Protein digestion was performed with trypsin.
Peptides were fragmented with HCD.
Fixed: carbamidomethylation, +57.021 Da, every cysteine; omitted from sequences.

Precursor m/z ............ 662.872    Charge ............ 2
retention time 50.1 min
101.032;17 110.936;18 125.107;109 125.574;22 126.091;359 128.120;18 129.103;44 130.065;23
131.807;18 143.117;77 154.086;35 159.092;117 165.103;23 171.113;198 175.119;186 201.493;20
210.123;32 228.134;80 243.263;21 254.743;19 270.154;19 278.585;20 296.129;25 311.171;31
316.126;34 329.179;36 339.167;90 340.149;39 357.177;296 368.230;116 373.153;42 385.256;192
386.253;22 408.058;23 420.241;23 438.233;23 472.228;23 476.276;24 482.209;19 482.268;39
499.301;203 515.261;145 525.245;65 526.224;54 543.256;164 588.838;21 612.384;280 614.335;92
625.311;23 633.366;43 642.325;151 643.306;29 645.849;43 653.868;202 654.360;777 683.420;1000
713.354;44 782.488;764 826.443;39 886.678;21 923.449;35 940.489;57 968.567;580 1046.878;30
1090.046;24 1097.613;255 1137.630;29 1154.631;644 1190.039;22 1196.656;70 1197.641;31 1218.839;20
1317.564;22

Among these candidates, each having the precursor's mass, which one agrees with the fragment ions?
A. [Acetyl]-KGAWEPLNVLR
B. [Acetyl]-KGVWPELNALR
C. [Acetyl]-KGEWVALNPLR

Candidate C, [Acetyl]-KGEWVALNPLR. Ion types: b and y; matched: 5 for A, 5 for B and 16 for C.

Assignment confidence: 0.99
Fragment ions:
- a1, 143.117
- immonium W, 159.092
- b1, 171.113
- y1, 175.119
- b2-H2O, 210.123
- b2, 228.134
- a3, 329.179
- b3-H2O, 339.167
- b3-NH3, 340.149
- b3, 357.177
- y3-NH3, 368.230
- internal-GEW, 373.153
- y3, 385.256
- y8-NH3^2+, 476.276
- y4-NH3, 482.268
- y4, 499.301
- a4, 515.261
- b4-H2O, 525.245
- b4, 543.256
- y5, 612.384
- b5, 642.325
- prec-H2O^2+, 653.868
- prec-NH3^2+, 654.360
- y6, 683.420
- y7, 782.488
- b7, 826.443
- b8, 940.489
- y8, 968.567
- y9, 1097.613
- y10, 1154.631